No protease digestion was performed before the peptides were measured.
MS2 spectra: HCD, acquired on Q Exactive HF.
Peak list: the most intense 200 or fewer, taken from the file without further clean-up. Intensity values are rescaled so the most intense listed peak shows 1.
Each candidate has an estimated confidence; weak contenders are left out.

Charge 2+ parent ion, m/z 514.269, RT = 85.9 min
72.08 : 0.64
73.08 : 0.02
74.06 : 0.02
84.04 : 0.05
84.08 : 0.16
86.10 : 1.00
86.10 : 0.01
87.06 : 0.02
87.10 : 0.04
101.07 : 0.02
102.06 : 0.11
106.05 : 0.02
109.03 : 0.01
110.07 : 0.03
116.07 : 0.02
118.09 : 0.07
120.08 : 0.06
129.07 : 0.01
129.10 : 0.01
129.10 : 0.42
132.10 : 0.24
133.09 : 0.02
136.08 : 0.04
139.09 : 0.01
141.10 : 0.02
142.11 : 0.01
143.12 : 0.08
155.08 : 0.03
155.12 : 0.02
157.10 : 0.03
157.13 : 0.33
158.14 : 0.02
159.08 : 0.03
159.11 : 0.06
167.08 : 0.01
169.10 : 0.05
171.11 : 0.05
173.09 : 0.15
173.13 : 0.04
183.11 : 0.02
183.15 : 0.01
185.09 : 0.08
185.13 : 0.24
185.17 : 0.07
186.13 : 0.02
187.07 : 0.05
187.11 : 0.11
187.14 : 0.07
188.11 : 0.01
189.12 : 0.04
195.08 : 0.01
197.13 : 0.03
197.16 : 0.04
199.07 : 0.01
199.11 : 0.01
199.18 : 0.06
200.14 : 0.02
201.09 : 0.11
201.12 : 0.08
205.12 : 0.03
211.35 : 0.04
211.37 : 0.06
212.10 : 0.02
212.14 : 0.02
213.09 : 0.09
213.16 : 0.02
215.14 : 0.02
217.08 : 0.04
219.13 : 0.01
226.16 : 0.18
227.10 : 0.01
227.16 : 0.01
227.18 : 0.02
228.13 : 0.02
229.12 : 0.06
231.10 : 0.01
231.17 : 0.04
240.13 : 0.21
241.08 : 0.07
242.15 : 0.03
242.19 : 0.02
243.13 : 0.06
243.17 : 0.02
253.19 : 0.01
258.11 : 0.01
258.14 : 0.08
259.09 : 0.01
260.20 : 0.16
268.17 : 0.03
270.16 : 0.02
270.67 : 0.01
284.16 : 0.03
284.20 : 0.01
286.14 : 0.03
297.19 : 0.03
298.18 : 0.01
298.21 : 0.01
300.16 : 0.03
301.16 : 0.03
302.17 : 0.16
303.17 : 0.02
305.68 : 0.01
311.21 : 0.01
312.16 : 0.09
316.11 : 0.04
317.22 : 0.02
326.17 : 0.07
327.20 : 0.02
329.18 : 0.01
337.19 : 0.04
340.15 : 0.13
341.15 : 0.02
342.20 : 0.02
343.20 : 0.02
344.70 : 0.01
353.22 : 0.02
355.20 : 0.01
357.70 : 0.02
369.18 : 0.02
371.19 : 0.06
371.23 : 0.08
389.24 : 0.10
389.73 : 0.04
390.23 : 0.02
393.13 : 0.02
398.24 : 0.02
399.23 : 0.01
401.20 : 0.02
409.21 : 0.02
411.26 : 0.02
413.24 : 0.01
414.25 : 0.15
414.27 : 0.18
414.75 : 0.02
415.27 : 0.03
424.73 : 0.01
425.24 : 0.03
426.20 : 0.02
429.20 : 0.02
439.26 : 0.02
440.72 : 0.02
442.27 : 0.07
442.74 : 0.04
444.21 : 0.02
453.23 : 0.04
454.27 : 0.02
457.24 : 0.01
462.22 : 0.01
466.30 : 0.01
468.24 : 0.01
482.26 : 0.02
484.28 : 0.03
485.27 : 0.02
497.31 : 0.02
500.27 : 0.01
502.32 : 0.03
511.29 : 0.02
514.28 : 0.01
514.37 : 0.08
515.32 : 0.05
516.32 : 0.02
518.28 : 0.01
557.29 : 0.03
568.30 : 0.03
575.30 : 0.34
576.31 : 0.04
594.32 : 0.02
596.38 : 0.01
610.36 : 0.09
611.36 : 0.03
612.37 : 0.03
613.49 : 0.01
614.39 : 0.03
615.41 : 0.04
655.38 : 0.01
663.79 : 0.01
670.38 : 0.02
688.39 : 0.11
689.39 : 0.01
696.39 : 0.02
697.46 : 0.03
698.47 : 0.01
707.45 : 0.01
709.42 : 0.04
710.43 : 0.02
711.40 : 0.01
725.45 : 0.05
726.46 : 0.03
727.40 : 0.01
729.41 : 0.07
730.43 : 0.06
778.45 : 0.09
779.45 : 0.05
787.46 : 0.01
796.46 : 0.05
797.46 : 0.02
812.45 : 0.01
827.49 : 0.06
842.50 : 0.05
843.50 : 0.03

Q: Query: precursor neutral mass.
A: Subtract 1.00728 from the m/z and multiply the result by 2: 1026.523 Da.

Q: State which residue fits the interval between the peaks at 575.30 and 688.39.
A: The residue matching the gap of 113.09 is leucine or isoleucine (L/I), residue mass 113.08.

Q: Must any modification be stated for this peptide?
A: Yes. What should be reported: cyclisation to pyroglutamate on the N-terminus.

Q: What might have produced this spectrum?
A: [-17.0265]-QEVLGEEKL
Confidence: near certain
Lower-ranked matches: none close

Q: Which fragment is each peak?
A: 72.08 -> V immonium, 73.08 -> V immonium isotope, 84.04 -> a1+, 84.08 -> K-NH3 immonium, 86.10 -> L/I immonium, 87.10 -> L/I immonium isotope, 101.07 -> Q immonium, 102.06 -> E immonium, 132.10 -> y1+, 213.09 -> a2+, 241.08 -> b2+, 242.19 -> y2-H2O+, 243.17 -> y2-NH3+, 260.20 -> y2+, 300.16 -> internal LGE, 312.16 -> a3+, 316.11 -> internal GEE, 340.15 -> b3+, 341.15 -> b3+ isotope, 342.20 -> internal EVL, 344.70 -> y6++, 371.23 -> y3-H2O+, 389.24 -> y3+, 425.24 -> a4+, 429.20 -> internal LGEE, 444.21 -> internal GEEK, 453.23 -> b4+, 500.27 -> y4-H2O+, 518.28 -> y4+, 557.29 -> y5-H2O+, 575.30 -> y5+, 576.31 -> y5+ isotope, 670.38 -> y6-H2O+, 688.39 -> y6+, 689.39 -> y6+ isotope, 787.46 -> y7+

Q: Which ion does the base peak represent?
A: That's L/I immonium at m/z 86.10, in other words the immonium ion of leucine or isoleucine.

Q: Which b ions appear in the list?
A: b2, b3 and b4.